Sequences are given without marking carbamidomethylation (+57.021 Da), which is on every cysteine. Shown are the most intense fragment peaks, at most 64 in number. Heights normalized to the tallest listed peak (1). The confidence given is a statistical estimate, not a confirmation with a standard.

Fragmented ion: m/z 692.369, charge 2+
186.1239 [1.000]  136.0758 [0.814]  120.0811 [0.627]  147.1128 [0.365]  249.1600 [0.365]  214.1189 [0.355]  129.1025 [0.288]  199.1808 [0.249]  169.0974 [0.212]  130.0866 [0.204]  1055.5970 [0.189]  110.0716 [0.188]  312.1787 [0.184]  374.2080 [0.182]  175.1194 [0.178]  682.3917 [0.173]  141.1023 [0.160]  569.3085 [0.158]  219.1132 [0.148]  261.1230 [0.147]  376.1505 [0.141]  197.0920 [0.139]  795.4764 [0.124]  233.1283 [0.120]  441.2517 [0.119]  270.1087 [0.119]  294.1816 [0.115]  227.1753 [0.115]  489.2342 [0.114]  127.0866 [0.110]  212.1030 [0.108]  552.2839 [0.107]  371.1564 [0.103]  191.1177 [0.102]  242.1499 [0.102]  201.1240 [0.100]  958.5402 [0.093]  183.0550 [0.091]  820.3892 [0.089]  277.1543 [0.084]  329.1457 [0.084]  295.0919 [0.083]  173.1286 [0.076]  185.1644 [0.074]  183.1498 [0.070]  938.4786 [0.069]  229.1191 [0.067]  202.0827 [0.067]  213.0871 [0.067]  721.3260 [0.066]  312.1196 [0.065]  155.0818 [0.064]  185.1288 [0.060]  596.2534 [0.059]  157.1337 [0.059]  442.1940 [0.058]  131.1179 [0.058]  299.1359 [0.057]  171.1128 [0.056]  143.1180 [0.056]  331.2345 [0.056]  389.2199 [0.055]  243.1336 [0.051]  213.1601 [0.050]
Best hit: NVDPYLIQFFK
Chance of being right: 99%
Alternatives: none
Modifications: none
Theoretical neutral mass: 1382.7234 Da
Share of listed intensity explained: 65%
Backbone bonds with an ion: 9 of 10
Neutral mass: 1382.723 Da
Termini: one end was not made by the enzyme
Residues the ladder does not order: N1-V2
Assignments: 120.08 is Imm-F, 129.10 is y1-18, 130.09 is y1-17, 136.08 is Imm-Y, 147.11 is y1, 186.12 is a2, 197.09 is b2-17, 199.18 is int LI-28, 213.09 is int DP, 214.12 is b2, 227.18 is int LI, 233.13 is int PY-28, 242.15 is int IQ, 261.12 is int PY, 277.15 is y2-17, 294.18 is y2, 312.12 is b3-17, 329.15 is b3, 374.21 is int PYL, 376.15 is int DPY, 389.22 is int IQF, 441.25 is y3, 489.23 is int DPYL, 552.28 is y4-17, 569.31 is y4, 682.39 is y5, 795.48 is y6, 958.54 is y7, 1055.60 is y8

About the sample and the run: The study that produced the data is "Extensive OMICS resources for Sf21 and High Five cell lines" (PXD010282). The study's record names Spodoptera frugiperda and Trichoplusia ni. Sample details: strain: Sf21; material: cells; extract: tryptic peptides, high pH reversed-phase prefractionated; method: MaxQuant Andromeda peak list, HCD FTMS. Proteolysis: trypsin. These are deconvoluted peaks, so an ion of higher charge, the precursor included, can appear at its 1+ m/z.